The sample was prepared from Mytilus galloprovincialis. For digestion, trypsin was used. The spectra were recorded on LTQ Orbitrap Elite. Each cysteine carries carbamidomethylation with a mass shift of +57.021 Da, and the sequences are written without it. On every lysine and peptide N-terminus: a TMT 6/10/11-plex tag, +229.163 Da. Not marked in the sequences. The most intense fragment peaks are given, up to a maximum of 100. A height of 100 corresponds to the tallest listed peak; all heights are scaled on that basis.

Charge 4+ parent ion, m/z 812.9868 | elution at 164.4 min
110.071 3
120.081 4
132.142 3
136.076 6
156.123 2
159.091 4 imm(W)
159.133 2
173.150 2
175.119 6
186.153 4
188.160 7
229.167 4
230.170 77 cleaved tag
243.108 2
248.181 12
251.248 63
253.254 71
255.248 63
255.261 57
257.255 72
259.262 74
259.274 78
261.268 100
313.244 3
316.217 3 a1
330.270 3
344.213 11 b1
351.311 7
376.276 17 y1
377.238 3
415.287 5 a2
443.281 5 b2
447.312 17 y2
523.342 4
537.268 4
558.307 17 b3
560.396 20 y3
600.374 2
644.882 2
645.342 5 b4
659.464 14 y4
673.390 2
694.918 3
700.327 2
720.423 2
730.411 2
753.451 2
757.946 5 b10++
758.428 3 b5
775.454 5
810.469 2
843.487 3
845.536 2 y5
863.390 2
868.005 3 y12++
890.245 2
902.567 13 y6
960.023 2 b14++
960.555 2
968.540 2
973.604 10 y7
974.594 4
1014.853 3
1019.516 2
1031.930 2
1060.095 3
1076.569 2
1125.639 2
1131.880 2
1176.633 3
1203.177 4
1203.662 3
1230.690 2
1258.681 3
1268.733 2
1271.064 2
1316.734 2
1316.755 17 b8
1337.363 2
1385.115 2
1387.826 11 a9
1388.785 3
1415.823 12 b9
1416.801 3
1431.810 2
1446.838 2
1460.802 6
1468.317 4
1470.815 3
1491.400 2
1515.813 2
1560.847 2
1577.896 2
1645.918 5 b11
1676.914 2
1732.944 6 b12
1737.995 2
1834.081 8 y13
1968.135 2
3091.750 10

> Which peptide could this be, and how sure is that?
  NVDSLKSNVVMSVSKAGWVLAK (high)
Probably mixed in: ILGCGINQSEVVQGMVFK/3 at m/z 813.12, with y2 523.342, b4 673.390, b5 730.411, y4 753.451, y5 810.469